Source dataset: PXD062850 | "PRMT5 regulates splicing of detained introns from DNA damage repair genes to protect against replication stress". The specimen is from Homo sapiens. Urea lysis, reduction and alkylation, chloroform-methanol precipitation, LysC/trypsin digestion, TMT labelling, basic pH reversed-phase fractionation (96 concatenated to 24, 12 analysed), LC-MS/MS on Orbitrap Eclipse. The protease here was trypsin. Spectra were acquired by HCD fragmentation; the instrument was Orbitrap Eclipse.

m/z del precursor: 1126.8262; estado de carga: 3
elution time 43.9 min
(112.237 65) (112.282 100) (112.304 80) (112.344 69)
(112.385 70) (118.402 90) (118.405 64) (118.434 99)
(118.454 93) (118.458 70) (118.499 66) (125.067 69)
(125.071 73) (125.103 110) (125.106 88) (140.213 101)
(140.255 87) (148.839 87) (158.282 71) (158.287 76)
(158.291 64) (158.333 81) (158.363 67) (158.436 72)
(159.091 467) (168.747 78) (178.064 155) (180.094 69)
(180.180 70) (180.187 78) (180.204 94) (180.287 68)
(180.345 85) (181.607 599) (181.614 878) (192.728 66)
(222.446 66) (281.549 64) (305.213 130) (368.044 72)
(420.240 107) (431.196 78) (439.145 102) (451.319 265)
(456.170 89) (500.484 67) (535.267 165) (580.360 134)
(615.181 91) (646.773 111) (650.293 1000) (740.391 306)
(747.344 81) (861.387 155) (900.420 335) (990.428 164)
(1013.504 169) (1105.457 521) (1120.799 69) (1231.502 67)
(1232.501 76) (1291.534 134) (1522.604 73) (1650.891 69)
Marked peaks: 451.319 = y1 +K[+304.2071] | 580.360 = y2 +E | 740.391 = y3 +C[+57.0215] | 900.420 = y4 +C[+57.0215] | 1013.504 = y5 +L | 420.240 = b1 +[+304.2071]-D | 535.267 = b2 +D | 650.293 = b3 +D | 747.344 = b4 +P | 861.387 = b5 +N | 990.428 = b6 +E | 1105.457 = b7 +D | 1291.534 = b8 +W | 1522.604 = b10 +C[+57.0215]A | 456.170 = internal DPNE | 159.091 = immonium W | 305.213 = intact tag
Candidates, best first:
#1 [+304.2071]-DDDPNEDWC[+57.0215]AVC[+57.0215]QNGGDLLC[+57.0215]C[+57.0215]EK[+304.2071] | 99%
Chemical formula: C125[13C]14H214N34[15N]4O51S4 | Backbone bonds with an ion: 14 of 22 | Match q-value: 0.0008 | Organism: Homo sapiens | Precursor neutral mass: 3377.457 Da | Order taken from the database: C9-A10, V11-L18